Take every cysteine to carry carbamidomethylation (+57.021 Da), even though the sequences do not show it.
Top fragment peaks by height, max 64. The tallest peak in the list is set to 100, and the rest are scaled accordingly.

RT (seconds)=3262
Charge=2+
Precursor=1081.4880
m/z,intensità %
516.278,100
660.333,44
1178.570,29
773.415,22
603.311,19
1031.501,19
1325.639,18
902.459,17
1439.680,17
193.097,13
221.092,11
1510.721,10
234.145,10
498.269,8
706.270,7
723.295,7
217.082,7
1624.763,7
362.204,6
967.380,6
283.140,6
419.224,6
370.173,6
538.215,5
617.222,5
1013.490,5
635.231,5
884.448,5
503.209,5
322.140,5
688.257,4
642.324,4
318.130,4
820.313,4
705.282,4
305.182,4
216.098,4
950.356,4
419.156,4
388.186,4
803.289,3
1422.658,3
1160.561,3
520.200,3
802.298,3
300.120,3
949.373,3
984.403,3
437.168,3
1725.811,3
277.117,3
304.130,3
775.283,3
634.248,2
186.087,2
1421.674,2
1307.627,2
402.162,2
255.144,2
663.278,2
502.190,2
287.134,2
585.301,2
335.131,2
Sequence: GYTDTNANFFEELGSPGGASK, probability 99%
Elemental formula: C94H136N24O35 | Mass error: +0.7 ppm | Protein's organism: Frankia alni | Neutral mass: 2160.961 Da | Residues whose order the peaks leave open: G1-Y2, S20-K21
Peak identities: 516.278: y6+; 660.333: y8+; 1178.570: y12+; 773.415: y9+; 603.311: y7+; 1031.501: y11+; 1325.639: y13+; 902.459: y10+; 1439.680: y14+; 193.097: a2+; 221.092: b2+; 1510.721: y15+; 234.145: y2+; 498.269: y6-H2O+; 706.270: b7-NH3+; 723.295: b7+; 217.082: int. TD; 1624.763: y16+; 362.204: y4+; 967.380: b9-NH3+; 283.140: int. PGGA; 419.224: y5+; 370.173: int. PGGAS; 538.215: b5+; 1013.490: y11-H2O+; 635.231: b6-NH3+; 884.448: y10-H2O+; 322.140: b3+; 642.324: y8-H2O+; 318.130: int. TDT; 820.313: b8-NH3+; 705.282: b7-H2O+; 305.182: y3+; 216.098: int. TN; 419.156: b4-H2O+; 1422.658: y14-NH3+; 1160.561: y12-H2O+; 520.200: b5-H2O+; 300.120: int. TDT-H2O; 984.403: b9+; 437.168: b4+; 1725.811: y17+; 277.117: int. FE; 304.130: b3-H2O+; 634.248: b6-H2O+; 186.087: int. NA; 1421.674: y14-H2O+; 1307.627: y13-H2O+; 402.162: int. DTNA; 287.134: int. TNA; 585.301: y7-H2O+

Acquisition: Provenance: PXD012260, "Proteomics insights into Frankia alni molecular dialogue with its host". Taxon: Frankia alni ACN14a. Experimental condition: strain: ACN14a. Proteins were proteolysed with trypsin. The instrument was Q Exactive.